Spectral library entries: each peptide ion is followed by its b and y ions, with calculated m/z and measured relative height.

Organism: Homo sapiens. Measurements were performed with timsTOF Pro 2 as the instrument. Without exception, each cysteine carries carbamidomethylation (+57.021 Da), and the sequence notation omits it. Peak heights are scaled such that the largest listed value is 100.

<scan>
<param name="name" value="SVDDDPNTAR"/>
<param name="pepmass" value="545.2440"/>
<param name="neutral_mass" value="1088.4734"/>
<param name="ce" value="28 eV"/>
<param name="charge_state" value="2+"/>
<Mz>302.13 347.20 417.16 461.25 532.19 558.30 673.33 788.35 903.38 1002.45</Mz>
<i>14 23 14 26 20 82 41 36 100 22</i>
<label>"b3" "y3" "b4" "y4" "b5" "y5" "y6" "y7" "y8" "y9"</label>
</scan>

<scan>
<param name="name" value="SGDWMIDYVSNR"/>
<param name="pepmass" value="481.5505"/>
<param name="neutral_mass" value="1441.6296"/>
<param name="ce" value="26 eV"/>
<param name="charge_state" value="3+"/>
<Mz>376.19 446.17 475.26 577.21 638.33 690.29 753.35 866.44 968.38</Mz>
<i>56 53 100 72 41 38 78 20 19</i>
<label>"y3" "b4" "y4" "b5" "y5" "b6" "y6" "y7" "b8"</label>
</scan>

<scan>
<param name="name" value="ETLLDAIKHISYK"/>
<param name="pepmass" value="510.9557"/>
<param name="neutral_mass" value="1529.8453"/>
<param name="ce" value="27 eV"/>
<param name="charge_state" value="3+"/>
<Mz>480.29 510.29 537.80 594.34 647.35 701.41 775.45 959.57</Mz>
<i>75 20 100 45 24 9 42 20</i>
<label>"y8(2+)" "y4" "y9(2+)" "y10(2+)" "y5" "y12(2+)" "y6" "y8"</label>
</scan>

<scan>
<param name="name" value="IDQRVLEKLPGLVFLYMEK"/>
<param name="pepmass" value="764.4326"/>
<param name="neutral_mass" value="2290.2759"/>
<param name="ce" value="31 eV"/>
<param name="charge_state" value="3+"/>
<Mz>276.16 548.33 570.26 598.82 719.41 725.43 731.44 830.41 854.47 861.52 929.48 982.57 1095.65 1099.59 1196.64 1309.72 1437.82</Mz>
<i>26 100 51 57 48 12 54 55 50 87 46 23 33 19 22 30 24</i>
<label>"y2" "b9(2+)" "y4" "y10(2+)" "y12(2+)" "b6" "b13(2+)" "y6" "b7" "b15(2+)" "y7" "b8" "b9" "y9" "y10" "y11" "y12"</label>
</scan>

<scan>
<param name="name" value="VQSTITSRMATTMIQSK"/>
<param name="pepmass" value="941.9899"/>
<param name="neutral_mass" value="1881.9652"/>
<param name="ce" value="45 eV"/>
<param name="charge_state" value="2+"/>
<Mz>228.13 315.17 362.20 416.21 606.33 707.38 808.42 873.48 1004.52 1010.50 1075.56 1176.60 1521.78</Mz>
<i>62 97 32 86 17 31 45 38 17 100 31 96 29</i>
<label>"b2" "b3" "y3" "b4" "y5" "y6" "y7" "b8" "b9" "y9" "b10" "b11" "b14"</label>
</scan>

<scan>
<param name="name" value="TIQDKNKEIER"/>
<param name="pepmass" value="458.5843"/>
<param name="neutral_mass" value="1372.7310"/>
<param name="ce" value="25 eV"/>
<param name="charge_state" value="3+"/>
<Mz>304.16 343.20 394.72 417.25 458.76 479.25 516.28 546.29 580.31 636.85 674.38 700.36 788.43 916.52 1031.55</Mz>
<i>11 9 19 8 25 20 19 35 100 24 28 15 22 18 3</i>
<label>"y2" "b3" "y6(2+)" "y3" "y7(2+)" "b8(2+)" "y8(2+)" "y4" "y9(2+)" "y10(2+)" "y5" "b6" "y6" "y7" "y8"</label>
</scan>

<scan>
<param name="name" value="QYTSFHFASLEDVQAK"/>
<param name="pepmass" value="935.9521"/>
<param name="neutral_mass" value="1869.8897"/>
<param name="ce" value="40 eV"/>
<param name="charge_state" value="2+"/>
<Mz>445.28 764.34 889.46 911.40 960.50 982.44 1107.57 1244.63 1311.60 1391.70 1426.63 1478.73</Mz>
<i>59 63 35 31 52 100 40 20 27 30 54 27</i>
<label>"y4" "b6" "y8" "b7" "y9" "b8" "y10" "y11" "b11" "y12" "b12" "y13"</label>
</scan>

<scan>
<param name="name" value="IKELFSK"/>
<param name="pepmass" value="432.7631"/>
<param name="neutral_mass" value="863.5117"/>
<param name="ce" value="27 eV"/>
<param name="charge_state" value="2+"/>
<Mz>234.14 371.23 381.21 494.30 623.34 631.38 718.41 751.43</Mz>
<i>28 27 100 57 69 21 17 90</i>
<label>"y2" "b3" "y3" "y4" "y5" "b5" "b6" "y6"</label>
</scan>

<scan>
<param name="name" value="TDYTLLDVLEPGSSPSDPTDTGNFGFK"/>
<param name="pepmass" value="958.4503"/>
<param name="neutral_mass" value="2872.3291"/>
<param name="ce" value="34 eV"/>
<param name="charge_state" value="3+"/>
<Mz>481.19 498.27 542.26 594.28 599.77 669.34 691.81 707.36 735.33 770.38 778.85 807.36 822.39 855.88 885.41 920.41 921.46 976.95 1026.48 1034.54 1083.51 1083.99 1140.54 1163.58 1197.08 1198.54 1260.64 1317.66 1382.62 1491.72 1556.69</Mz>
<i>34 43 79 13 59 47 47 29 53 16 15 76 46 100 29 36 33 29 38 30 45 43 43 6 32 23 28 39 43 16 33</i>
<label>"b4" "y4" "y10(2+)" "b5" "y11(2+)" "y6" "y13(2+)" "b6" "y14(2+)" "y7" "y15(2+)" "y16(2+)" "b7" "y17(2+)" "y8" "y18(2+)" "b8" "y19(2+)" "y20(2+)" "b9" "y10" "y21(2+)" "y22(2+)" "b10" "y23(2+)" "y11" "b11" "b12" "y13" "b14" "y15"</label>
</scan>

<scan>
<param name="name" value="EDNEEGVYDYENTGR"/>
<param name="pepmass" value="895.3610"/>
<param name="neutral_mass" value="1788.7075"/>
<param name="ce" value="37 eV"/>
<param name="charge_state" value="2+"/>
<Mz>333.19 359.12 447.23 488.16 576.27 617.20 674.23 739.34 773.29 854.36 936.36 1017.43 1116.50 1173.52 1302.56</Mz>
<i>15 26 29 36 28 43 20 30 18 30 15 100 22 18 26</i>
<label>"y3" "b3" "y4" "b4" "y5" "b5" "b6" "y6" "b7" "y7" "b8" "y8" "y9" "y10" "y11"</label>
</scan>

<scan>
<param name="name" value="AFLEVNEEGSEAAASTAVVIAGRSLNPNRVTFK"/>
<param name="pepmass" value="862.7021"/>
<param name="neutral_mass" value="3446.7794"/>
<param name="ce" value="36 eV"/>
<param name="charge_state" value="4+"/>
<Mz>332.20 461.24 674.35 786.95 803.39 886.02 921.54 932.44 972.06 1015.58 1051.10 1086.62 1122.13 1186.66 1258.68</Mz>
<i>57 59 26 57 71 70 100 12 65 46 66 40 61 56 12</i>
<label>"b3" "b4" "b6" "y14(2+)" "b7" "y16(2+)" "y17(2+)" "b8" "y18(2+)" "y19(2+)" "y20(2+)" "y21(2+)" "y22(2+)" "y23(2+)" "y25(2+)"</label>
</scan>

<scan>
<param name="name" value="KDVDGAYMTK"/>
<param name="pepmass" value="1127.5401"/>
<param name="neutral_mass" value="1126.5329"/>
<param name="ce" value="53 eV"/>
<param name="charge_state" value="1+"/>
<Mz>458.22 542.26 586.28 613.30 670.32 749.35 880.39 884.42 981.43 999.45</Mz>
<i>26 69 50 52 81 100 37 55 47 22</i>
<label>"b4" "y4" "b6" "y5" "y6" "b7" "b8" "y8" "b9" "y9"</label>
</scan>